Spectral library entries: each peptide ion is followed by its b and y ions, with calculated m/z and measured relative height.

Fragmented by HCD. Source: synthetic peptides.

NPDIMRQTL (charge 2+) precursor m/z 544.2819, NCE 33
132.10, 186 y1
212.10, 350 b2
233.15, 207 y2
327.13, 80 b3
487.26, 469 y8++
517.31, 277 y4
648.35, 950 y5
727.36, 85 b6
761.43, 1000 y6
855.41, 52 b7
876.46, 844 y7
956.46, 50 b8
973.51, 102 y8

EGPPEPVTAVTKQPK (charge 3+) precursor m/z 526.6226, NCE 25
147.11, 5 y1
187.07, 17 b2
244.17, 25 y2
284.12, 7 b3
301.19, 9 y5++
350.72, 11 y6++
372.22, 13 y3
381.18, 4 b4
386.24, 9 y7++
436.76, 42 y8++
486.30, 17 y9++
500.32, 11 y4
510.22, 6 b5
534.82, 1000 y10++
599.35, 136 y11++
601.37, 48 y5
647.87, 795 y12++
696.40, 120 y13++
700.44, 24 y6
706.34, 3 b7
724.91, 21 y14++
771.47, 19 y7
807.39, 2 b8
872.52, 44 y8
878.43, 2 b9
971.59, 3 y9
1068.64, 25 y10
1197.68, 1 y11

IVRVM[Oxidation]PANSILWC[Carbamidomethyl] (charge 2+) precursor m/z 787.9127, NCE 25
179.05, 393 y1
213.16, 27 b2
365.13, 913 y2
369.26, 44 b3
468.33, 24 b4
478.21, 169 y3
492.77, 155 b9++
549.31, 103 b10++
605.85, 118 b11++
615.36, 199 b5
698.89, 150 b12++
783.45, 41 b7
897.50, 76 b8
960.46, 80 y8
984.53, 108 b9
1097.61, 419 b10
1210.70, 1000 b11
1396.78, 131 b12

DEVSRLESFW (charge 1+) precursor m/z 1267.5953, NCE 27
245.08, 33 b2
344.15, 34 b3
587.28, 153 b5
700.36, 53 b6
829.41, 313 b7
916.44, 55 b8
924.46, 36 y7
1023.53, 383 y8
1063.51, 262 b9
1152.57, 1000 y9

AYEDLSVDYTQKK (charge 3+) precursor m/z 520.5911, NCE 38
147.11, 771 y1
235.11, 507 b2
275.21, 434 y2
334.19, 68 y5++
391.71, 128 y6++
403.27, 275 y3
441.24, 191 y7++
484.76, 312 y8++
504.31, 538 y4
541.30, 155 y9++
663.33, 87 y11++
667.38, 607 y5
782.40, 1000 y6
881.47, 482 y7
968.50, 712 y8
1196.62, 74 y10

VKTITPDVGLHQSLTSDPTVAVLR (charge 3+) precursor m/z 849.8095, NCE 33
175.12, 117 y1
228.17, 417 b2
288.20, 45 y2
329.22, 192 b3
387.27, 36 y3
442.30, 36 b4
458.31, 68 y4
543.35, 50 b5
557.38, 22 y5
581.33, 33 b11++
645.36, 19 b12++
658.42, 19 y6
688.88, 24 b13++
693.88, 18 y13++
755.48, 1000 y7
762.41, 195 y14++
818.95, 18 y15++
839.46, 15 b16++
847.47, 78 y16++
870.50, 87 y8
897.00, 148 y17++
954.51, 52 y18++
957.54, 148 y9
1003.04, 435 y19++
1024.60, 23 b10
1045.56, 61 b20++
1053.56, 199 y20++
1058.58, 261 y10
1110.11, 86 y21++
1160.63, 243 y22++
1171.67, 113 y11
1258.70, 314 y12
1386.76, 171 y13
1523.82, 103 y14
1693.92, 34 y16

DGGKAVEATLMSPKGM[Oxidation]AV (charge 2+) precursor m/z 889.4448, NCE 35
118.09, 24 y1
173.06, 64 b2
230.08, 96 b3
336.16, 57 y3
358.17, 336 b4
393.18, 50 y4
429.21, 1000 b5
521.28, 148 y5
528.28, 419 b6
618.33, 829 y6
657.32, 503 b7
705.36, 396 y7
728.36, 80 b8
829.41, 132 b9
836.40, 131 y8
942.49, 93 b10
949.48, 104 y9
1050.53, 84 y10
1121.57, 78 y11
1250.61, 110 y12

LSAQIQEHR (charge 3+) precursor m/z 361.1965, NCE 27
156.59, 11 y2++
175.12, 287 y1
201.12, 141 b2
285.14, 27 y4++
312.18, 500 y2
341.69, 114 y5++
400.22, 102 b4
405.71, 145 y6++
441.22, 573 y3
441.23, 573 y7++
484.75, 414 y8++
569.28, 976 y4
682.36, 1000 y5
810.42, 260 y6
881.46, 9 y7

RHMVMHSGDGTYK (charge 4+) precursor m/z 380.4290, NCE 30
147.11, 1000 y1
147.59, 378 b2++
213.11, 290 b3++
262.64, 256 b4++
294.17, 886 b2
310.18, 661 y2
370.16, 253 b10+++
411.22, 223 y3
425.21, 378 b3
468.25, 536 y4
524.28, 699 b4
526.23, 471 b9++
554.74, 765 b10++
583.27, 431 y5
640.29, 209 y6
655.32, 885 b5
727.33, 439 y7
792.38, 193 b6
864.38, 208 y8

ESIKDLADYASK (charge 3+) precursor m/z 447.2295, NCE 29
147.11, 154 y1
217.08, 20 b2
234.14, 505 y2
234.63, 79 y4++
292.14, 30 y5++
305.18, 556 y3
327.66, 24 y6++
468.25, 583 y4
505.76, 160 y9++
562.30, 38 y10++
573.29, 39 b5
583.27, 1000 y5
605.82, 48 y11++
654.31, 354 y6
686.37, 63 b6
767.39, 29 y7
872.44, 23 b8
882.42, 89 y8
1010.52, 15 y9